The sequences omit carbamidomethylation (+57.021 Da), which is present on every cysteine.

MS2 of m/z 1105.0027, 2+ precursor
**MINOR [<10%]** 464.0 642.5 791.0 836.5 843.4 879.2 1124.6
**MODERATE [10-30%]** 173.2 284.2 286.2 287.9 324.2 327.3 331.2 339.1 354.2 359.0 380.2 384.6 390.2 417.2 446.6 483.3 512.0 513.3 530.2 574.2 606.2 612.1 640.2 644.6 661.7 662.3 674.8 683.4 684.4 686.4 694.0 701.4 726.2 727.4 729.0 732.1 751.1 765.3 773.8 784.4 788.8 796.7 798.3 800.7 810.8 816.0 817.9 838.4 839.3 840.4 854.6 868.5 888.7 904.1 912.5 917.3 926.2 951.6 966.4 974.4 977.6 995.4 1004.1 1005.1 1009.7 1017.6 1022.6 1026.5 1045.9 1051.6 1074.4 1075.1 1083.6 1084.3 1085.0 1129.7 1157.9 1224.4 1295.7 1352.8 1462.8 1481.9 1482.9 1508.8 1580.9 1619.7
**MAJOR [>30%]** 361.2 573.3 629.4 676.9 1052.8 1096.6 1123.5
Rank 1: (+43.01)-DEAGNVVEGGWTLHQPDGER
Conf.: 80%
Interpreted peaks:
286.2,y(2)-H2O
331.2,a(3)
359.0,b(3)
361.2,y(3)
513.3,b(5)-NH3
530.2,b(5)
573.3,y(5)
574.2,y(5) 13C
612.1,b(6)-NH3
629.4,b(6)
676.9,y(12)^2+
701.4,y(6)
791.0,y(14)^2+
838.4,y(7)
926.2,y(17)^2+
951.6,y(8)
1052.8,y(9)
1295.7,y(11)
1352.8,y(12)
1508.8,b(14)
1580.9,y(14)
1619.7,b(15)-NH3

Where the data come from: The material is from Methylorubrum extorquens PA1. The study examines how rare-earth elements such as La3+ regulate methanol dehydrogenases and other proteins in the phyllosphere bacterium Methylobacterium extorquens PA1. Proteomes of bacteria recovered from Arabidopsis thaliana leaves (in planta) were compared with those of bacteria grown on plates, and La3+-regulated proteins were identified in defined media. Conditions of this sample: strain: PA1; material: bacterial cells. Proteins were cut into peptides with trypsin. Note that the data were acquired on Orbitrap Fusion with HCD fragmentation. Fragment m/z values are accurate only to about 0.5.